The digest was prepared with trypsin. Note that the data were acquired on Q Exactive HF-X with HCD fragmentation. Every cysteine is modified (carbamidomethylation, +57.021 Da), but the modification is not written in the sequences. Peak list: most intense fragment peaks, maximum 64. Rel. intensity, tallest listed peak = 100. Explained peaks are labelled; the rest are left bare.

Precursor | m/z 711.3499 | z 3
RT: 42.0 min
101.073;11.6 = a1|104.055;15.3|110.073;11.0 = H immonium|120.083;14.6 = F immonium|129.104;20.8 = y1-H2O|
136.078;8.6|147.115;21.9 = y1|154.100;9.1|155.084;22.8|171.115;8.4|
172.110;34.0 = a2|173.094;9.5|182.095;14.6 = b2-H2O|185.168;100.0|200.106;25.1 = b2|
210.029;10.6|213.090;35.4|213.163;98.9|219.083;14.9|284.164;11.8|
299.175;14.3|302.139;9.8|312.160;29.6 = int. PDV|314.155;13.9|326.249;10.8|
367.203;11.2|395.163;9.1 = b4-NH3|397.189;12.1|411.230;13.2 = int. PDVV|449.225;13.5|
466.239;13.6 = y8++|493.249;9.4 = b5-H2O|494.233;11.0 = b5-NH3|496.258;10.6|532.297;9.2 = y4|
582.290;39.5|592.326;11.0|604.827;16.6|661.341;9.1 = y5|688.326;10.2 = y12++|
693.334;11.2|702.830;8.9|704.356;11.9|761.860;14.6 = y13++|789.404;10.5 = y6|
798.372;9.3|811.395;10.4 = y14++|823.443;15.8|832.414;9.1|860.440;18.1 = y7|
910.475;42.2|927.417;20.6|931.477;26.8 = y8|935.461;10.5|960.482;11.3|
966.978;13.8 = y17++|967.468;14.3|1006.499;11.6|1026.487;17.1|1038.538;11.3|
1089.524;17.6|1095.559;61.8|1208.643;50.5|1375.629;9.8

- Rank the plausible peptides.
  QAPDVVFSNNEAAQEHFTK - 0.99
Further peaks fit a co-eluting peptide: VILGQSLQSQGYK, 2+, precursor 710.90. Ions: b2 213.16, b3 326.25, y3 367.20, y7 823.44, y8 910.48, y9 1038.54, y10 1095.56, y11 1208.64